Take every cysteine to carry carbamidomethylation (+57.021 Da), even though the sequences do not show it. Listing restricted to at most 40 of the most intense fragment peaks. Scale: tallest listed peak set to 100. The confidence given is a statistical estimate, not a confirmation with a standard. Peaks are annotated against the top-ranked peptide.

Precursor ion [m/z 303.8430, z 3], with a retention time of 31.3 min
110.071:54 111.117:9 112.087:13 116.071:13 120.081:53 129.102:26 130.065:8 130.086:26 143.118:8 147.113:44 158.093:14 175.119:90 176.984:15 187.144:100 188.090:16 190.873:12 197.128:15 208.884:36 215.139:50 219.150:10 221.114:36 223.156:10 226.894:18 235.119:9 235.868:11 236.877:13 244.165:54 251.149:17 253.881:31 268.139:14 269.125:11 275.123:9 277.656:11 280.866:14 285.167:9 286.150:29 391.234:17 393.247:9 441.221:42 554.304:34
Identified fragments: {"175.119": "y1+", "441.221": "y3+", "221.114": "y3++", "554.304": "y4+", "277.656": "y4++", "158.093": "y1-NH3+", "286.150": "y2-H2O+", "215.139": "a2+", "110.071": "imm(H)", "112.087": "imm(R-NH3)"}
Proposed peptide: LELLHER (confidence 0.95)
Chemical formula: C40H68N12O12
Precursor mass error: -0.9 ppm
Share of listed intensity explained: 37%
Cleavages seen: 3 of 6
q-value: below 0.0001
From protein: Coiled-coil domain containing 88A (CCDC88A, A0A5F9C5T4)
Protein positions: 1163-1169
Taxon: Oryctolagus cuniculus

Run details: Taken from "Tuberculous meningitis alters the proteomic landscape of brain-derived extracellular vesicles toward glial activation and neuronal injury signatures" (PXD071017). In terms of species, the sample is from Oryctolagus cuniculus. Experimental condition: material: brain-derived extracellular vesicles. Enzymatic digestion was performed using trypsin. Spectra from Orbitrap Exploris 240.